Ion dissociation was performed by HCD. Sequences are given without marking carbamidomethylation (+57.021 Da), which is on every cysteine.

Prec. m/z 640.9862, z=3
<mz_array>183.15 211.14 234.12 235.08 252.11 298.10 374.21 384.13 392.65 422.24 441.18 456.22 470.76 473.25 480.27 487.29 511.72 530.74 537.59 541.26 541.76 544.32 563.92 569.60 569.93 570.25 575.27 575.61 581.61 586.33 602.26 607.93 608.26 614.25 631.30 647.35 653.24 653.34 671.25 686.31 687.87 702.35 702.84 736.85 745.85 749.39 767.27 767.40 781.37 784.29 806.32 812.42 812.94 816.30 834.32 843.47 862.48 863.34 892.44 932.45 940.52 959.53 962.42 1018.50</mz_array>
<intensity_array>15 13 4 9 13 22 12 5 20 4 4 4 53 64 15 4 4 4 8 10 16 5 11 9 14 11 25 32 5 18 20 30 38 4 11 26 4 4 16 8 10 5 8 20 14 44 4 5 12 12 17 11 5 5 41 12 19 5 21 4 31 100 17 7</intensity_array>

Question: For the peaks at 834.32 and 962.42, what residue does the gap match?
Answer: Here the gap is 128.10, a match for lysine (K) with its residue mass of 128.09.

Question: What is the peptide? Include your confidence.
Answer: HCTNTGYKPLYIPSNR (99%)

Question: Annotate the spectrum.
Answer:
ion	m/z
int PL-CO	183.15
int PL	211.14
b2	298.10
int PLY	374.21
y4-NH3	456.22
y4	473.25
y8 2+	480.27
int PLYI	487.29
y9 2+	544.32
y5	586.33
b6-H2O	653.24
b6	671.25
y6	749.39
a7	806.32
y14 2+	812.42
b7-H2O	816.30
b7	834.32
y7	862.48
y15 2+	892.44
y8	959.53
b8	962.42

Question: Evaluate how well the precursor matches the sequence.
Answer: Theory gives m/z 640.9843; the error is then +2.9 ppm.